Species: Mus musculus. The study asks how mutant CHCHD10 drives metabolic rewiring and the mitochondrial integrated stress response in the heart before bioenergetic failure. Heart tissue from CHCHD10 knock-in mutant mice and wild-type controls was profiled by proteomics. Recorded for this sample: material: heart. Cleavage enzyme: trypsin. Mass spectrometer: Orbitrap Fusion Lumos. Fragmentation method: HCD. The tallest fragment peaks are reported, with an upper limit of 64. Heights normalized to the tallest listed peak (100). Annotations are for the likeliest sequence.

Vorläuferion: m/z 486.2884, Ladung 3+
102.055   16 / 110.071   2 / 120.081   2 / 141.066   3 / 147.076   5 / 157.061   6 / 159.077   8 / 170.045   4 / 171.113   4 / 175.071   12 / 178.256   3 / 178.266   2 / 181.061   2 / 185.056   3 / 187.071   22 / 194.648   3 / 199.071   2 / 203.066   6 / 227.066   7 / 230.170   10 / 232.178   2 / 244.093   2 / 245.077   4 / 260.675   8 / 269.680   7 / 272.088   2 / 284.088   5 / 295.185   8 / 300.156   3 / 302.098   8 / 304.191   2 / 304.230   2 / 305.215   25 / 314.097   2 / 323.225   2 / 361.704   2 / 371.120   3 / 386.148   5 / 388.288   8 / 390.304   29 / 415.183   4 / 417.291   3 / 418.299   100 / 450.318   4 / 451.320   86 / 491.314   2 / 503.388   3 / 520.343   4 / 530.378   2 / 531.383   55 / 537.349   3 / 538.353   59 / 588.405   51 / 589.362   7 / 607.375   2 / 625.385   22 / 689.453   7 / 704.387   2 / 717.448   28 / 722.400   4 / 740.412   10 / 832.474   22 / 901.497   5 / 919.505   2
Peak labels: y1 +K[TMTpro] (451.32), y2 +S (538.35), y2 2+ (269.68), y3 +S (625.39), y4 +D (740.41), b1 +[TMTpro]-I (418.30), b2 +L (531.38), b3 +G (588.41), b4 +E (717.45), b5 +D (832.47), b6 +S (919.51), y2-H2O (520.34), y2-H2O 2+ (260.68), y3-H2O (607.38), y3-H2O 2+ (304.19), y4-H2O (722.40), y4-H2O 2+ (361.70), b6-H2O (901.50), a1 (390.30), a2 (503.39), a4 (689.45), int. SS-CO (147.08), int. SS-H2O (157.06), int. GE-CO (159.08), int. LG (171.11), int. SS (175.07), int. DS-H2O (185.06), int. GE (187.07), int. DS (203.07), int. ED-H2O (227.07), int. ED (245.08), int. GED-H2O (284.09), int. LGE (300.16), int. GED (302.10), int. LGED (415.18), imm. E (102.06), cleaved tag (305.22)
Leading candidate: [TMTpro]-ILGEDSSK[TMTpro] (99%)
Modified residues: a TMTpro tag on the N-terminus and a TMTpro tag on K8
Elemental formula: C51[13C]14H111N11[15N]4O21
Error: +0.3 ppm
Intensity explained: 88%
Bonds covered: 7 of 7
Neutral mass: 1455.843 Da
Residues the ladder does not order: none